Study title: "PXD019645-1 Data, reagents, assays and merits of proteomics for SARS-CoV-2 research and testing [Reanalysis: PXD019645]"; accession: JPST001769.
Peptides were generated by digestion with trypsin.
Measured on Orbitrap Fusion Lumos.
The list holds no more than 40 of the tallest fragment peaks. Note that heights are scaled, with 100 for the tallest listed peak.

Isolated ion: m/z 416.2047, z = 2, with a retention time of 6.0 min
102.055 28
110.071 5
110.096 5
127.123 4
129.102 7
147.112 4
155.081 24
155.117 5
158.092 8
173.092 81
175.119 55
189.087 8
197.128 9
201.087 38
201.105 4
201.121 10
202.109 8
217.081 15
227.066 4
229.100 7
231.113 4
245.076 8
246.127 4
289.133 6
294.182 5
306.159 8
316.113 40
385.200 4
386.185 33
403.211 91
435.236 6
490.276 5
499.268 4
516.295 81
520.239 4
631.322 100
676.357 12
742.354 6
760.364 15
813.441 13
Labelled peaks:
y1 175.12
y2 306.16
y3 403.21
y4 516.30
y5 631.32
y6 760.36
b2 201.09
b3 316.11
y1-NH3 158.09
y2-NH3 289.13
y3-H2O 385.20
y3-NH3 386.19
y4-NH3 499.27
y6-H2O 742.35
a2 173.09
internal PM-CO 201.11
internal ED-CO 217.08
internal ED-H2O 227.07
internal PM 229.10
internal ED 245.08
immonium E 102.06
Proposed sequence: AEDLPMR
Confidence: 0.99
Elemental formula: C34H58N10O12S | Backbone bonds with an ion: 6 of 6 | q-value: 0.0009 | Observed mass: 830.395 Da | Residues whose order the peaks leave open: none